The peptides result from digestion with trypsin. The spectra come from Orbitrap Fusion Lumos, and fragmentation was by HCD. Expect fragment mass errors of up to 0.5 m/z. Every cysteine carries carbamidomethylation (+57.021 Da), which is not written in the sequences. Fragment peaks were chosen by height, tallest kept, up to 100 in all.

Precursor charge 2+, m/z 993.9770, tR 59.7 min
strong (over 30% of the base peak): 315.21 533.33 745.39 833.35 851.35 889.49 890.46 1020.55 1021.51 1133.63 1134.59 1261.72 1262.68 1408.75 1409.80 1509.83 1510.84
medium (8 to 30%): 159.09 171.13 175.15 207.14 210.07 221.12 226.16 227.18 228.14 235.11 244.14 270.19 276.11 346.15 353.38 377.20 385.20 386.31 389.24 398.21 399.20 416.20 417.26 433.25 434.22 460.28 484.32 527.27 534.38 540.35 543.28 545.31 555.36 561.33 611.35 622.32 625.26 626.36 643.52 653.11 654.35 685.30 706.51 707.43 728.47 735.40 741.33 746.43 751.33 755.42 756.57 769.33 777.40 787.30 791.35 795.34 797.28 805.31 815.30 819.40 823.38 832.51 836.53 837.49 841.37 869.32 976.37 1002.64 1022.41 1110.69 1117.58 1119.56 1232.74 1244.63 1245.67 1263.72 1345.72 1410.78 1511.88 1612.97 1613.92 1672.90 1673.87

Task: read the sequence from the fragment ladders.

At charge 2+, a precursor m/z of 993.9770 gives a neutral mass of 1985.939 Da.

The y-ion series, read from the C-terminus, with a start of 19.018 (water plus a proton):
y1 175.15: +156.13 = R
y3 434.22: +259.07 = a gap that fits C(+57.02) + V, or K/Q + M (order open)
y4 533.33: +99.11 = V
y6 745.39: +212.06 = a gap that fits D + P, or L/I + V (order open)
y7 832.51: +87.12 = S
y8 889.49: +56.98 = G
y9 1020.55: +131.06 = M
y10 1133.63: +113.08 = L/I
y11 1261.72: +128.09 = K/Q
y12 1408.75: +147.03 = F
y13 1509.83: +101.08 = T
y14 1672.90: +163.07 = Y
Intact peptide (MH+) less the final y ion: 314.05 = a gap that fits K/Q + W (order open)

b ladder (N-terminus first), start = proton (1.007):
b 244.14: +243.13 = a gap that fits D + K/Q, or E + N, or G + W, or R + S (order open)
b 315.21: +71.07 = A

Reading, N- to C-terminus: [gap 243.13]AYTF(K/Q)LMGS[gap 212.06]V[gap 259.07]R (unresolved stretches are given as masses). Leu and Ile weigh the same, so both are written L.

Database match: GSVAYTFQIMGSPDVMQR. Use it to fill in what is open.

- GSV: calculated 243.122, observed 243.13
- PD: calculated 212.080, observed 212.06
- MQ: calculated 259.099, observed 259.07
Calculated mass 1985.934 Da; observed 1985.939 Da.

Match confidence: high
Explained peaks: 175.15 y1, 226.16 b3-H2O, 244.14 b3, 315.21 b4, 416.20 y3-H2O, 417.26 y3-NH3, 434.22 y3, 460.28 b5-H2O, 533.33 y4, 534.38 y4 M+1, 561.33 b6-H2O, 745.39 y6, 746.43 y6 M+1, 755.42 y13^2+, 832.51 y7, 836.53 b8-H2O, 837.49 b8-NH3, 889.49 y8, 890.46 y8 M+1, 1020.55 y9, 1021.51 y9 M+1, 1133.63 y10, 1134.59 y10 M+1, 1244.63 y11-NH3, 1245.67 y11-NH3 M+1, 1261.72 y11, 1262.68 y11 M+1, 1408.75 y12, 1409.80 y12 M+1, 1509.83 y13, 1510.84 y13 M+1, 1672.90 y14, 1673.87 y14 M+1